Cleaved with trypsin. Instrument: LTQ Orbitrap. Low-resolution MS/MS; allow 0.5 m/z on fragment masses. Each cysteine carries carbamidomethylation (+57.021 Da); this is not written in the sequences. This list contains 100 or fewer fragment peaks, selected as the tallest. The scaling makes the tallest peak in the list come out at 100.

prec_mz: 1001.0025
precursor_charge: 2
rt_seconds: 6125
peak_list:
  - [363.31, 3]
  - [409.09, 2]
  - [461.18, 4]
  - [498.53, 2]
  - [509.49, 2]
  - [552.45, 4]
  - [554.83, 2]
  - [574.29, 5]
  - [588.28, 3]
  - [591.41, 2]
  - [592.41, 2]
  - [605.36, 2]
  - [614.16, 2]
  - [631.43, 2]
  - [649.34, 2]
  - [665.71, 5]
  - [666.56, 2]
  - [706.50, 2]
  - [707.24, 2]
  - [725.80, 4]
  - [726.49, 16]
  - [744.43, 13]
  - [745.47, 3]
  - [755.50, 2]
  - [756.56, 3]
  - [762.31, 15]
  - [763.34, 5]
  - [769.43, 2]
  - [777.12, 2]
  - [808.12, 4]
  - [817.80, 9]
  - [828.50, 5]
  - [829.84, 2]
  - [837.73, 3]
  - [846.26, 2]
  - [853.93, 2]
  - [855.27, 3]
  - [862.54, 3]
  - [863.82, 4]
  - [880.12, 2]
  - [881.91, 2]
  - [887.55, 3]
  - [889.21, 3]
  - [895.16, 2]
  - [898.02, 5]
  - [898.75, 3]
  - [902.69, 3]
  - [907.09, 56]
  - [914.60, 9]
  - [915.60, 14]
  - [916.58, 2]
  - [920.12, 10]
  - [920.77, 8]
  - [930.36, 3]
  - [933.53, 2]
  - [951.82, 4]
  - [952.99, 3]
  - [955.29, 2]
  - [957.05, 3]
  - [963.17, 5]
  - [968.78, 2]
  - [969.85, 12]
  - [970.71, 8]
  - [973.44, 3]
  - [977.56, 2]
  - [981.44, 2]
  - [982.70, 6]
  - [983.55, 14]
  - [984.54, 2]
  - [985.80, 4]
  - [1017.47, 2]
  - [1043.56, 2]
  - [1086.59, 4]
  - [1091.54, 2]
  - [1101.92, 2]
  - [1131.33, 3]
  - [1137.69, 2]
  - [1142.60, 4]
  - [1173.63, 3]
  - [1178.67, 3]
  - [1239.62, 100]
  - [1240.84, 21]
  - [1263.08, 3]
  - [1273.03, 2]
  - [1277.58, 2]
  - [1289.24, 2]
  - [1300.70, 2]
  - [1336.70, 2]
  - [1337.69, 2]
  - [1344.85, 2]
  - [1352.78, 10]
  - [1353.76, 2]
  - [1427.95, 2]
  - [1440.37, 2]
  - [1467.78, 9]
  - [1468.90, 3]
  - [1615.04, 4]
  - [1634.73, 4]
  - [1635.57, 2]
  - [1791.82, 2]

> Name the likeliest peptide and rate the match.
TSPTFDIPNISYIEFTR
How sure: confident

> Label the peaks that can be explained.
y4	552.45
b6-H2O	631.43
b7-H2O	744.43
b7-H2O isotope	745.47
b7	762.31
b7 isotope	763.34
y13++	808.12
y6	828.50
y15++	907.09
y7	915.60
y7 isotope	916.58
b9	973.44
b10	1086.59
y9	1142.60
b11	1173.63
y10	1239.62
y11	1352.78
y11 isotope	1353.76
y12	1467.78
y12 isotope	1468.90
y13	1615.04